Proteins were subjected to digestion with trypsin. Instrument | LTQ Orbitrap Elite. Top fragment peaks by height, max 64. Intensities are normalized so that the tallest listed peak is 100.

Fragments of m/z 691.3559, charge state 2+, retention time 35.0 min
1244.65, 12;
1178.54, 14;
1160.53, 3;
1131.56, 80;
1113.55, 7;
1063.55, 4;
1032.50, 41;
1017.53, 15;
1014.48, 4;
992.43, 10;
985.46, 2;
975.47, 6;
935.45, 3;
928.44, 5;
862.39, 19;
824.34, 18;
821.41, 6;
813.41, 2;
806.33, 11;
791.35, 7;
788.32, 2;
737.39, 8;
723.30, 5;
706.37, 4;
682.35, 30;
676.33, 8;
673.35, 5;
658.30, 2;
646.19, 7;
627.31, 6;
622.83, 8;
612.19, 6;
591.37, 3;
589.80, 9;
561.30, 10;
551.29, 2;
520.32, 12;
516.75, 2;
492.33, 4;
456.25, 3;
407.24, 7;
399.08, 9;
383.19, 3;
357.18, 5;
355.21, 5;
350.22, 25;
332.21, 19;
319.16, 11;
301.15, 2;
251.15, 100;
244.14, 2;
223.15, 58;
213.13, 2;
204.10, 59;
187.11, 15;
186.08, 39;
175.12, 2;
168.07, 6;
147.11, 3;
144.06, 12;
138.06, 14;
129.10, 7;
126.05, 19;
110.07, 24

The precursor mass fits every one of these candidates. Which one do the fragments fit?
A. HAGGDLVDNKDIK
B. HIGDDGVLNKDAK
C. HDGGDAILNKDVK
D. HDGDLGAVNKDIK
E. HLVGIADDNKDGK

The peptide is HLVGIADDNKDGK (E).

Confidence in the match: confident, 99%
Assigned peaks: 110.07 -> imm(H) | 129.10 -> y1-H2O | 147.11 -> y1 | 187.11 -> y2-NH3 | 223.15 -> a2 | 251.15 -> b2 | 301.15 -> y3-H2O | 319.16 -> y3 | 332.21 -> b3-H2O | 350.22 -> b3 | 357.18 -> int GIAD | 407.24 -> b4 | 492.33 -> a5 | 516.75 -> y10(2+) | 520.32 -> b5 | 561.30 -> y5 | 589.80 -> b11(2+) | 622.83 -> y12(2+) | 676.33 -> y6 | 682.35 -> precursor-H2O(2+) | 791.35 -> y7 | 821.41 -> b8 | 862.39 -> y8 | 935.45 -> b9 | 975.47 -> y9 | 1014.48 -> y10-H2O | 1032.50 -> y10 | 1063.55 -> b10 | 1113.55 -> y11-H2O | 1131.56 -> y11 | 1244.65 -> y12